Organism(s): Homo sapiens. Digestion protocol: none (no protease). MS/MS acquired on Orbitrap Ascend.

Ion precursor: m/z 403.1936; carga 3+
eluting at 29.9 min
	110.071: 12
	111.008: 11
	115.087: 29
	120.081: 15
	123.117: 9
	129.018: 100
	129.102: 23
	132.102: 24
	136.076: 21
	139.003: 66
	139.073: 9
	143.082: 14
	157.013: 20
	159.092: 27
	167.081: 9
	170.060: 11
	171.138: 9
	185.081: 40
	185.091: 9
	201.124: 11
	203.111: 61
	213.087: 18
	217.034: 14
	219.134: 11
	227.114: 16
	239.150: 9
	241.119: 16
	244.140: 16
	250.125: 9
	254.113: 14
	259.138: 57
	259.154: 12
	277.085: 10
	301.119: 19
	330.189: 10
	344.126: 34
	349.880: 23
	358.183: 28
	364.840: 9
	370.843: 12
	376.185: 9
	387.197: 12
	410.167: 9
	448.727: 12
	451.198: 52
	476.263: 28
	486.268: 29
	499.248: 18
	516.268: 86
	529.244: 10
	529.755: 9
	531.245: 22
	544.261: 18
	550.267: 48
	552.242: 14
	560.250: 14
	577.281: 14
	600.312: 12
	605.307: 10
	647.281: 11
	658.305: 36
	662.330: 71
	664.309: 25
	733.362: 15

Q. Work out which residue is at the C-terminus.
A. Methionine, i.e. M.

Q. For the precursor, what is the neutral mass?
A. 1206.559 Da, where the mass equals 3 times (m/z − 1.00728).

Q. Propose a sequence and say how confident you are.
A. SRNWNVREM(+15.99)
Match confidence: 99%

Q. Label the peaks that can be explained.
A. 159.092 immonium W | 227.114 b2-NH3 | 244.140 b2 | 277.085 y2-H2O | 330.189 a3 | 358.183 b3 | 387.197 y3-CH4SO | 448.727 b7-NH3^2 | 451.198 y3 | 486.268 y4-CH4SO | 516.268 a4 | 544.261 b4 | 550.267 y4 | 600.312 y5-CH4SO | 647.281 y5-NH3 | 658.305 b5 | 664.309 y5

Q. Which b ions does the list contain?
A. b2, b3, b4 and b5.

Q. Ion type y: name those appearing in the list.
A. y3, y4 and y5.

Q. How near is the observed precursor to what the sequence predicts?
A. +2.1 ppm, based on a calculated m/z of 403.1927.